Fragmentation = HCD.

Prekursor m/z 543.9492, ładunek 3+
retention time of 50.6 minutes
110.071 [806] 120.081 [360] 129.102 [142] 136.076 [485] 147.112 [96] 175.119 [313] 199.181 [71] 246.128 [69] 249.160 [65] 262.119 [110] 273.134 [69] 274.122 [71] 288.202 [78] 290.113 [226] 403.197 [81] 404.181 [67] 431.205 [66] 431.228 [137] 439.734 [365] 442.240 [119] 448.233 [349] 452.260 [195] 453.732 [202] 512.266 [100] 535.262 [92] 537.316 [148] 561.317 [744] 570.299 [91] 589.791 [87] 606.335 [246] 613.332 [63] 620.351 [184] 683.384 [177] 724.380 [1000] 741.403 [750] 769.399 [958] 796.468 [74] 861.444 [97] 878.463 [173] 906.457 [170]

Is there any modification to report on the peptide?
Yes - cyclisation to pyroglutamate on the N-terminus and carbamidomethylation on C11.

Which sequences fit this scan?
1. (-17.03)-QAIRPGYHYIC(+57.02)LR	99%

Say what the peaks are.
110.07 [immonium H], 136.08 [immonium Y], 175.12 [y1], 246.13 [int IC(+57.02)-CO], 274.12 [int IC(+57.02)], 288.20 [y2], 431.21 [y3-NH3], 431.23 [y6++], 448.23 [y3], 452.26 [b4], 453.73 [b8++], 535.26 [b9++], 561.32 [y4], 589.79 [y9++], 606.34 [b6], 724.38 [y5], 741.40 [a7], 769.40 [b7], 861.44 [y6], 878.46 [a8], 906.46 [b8]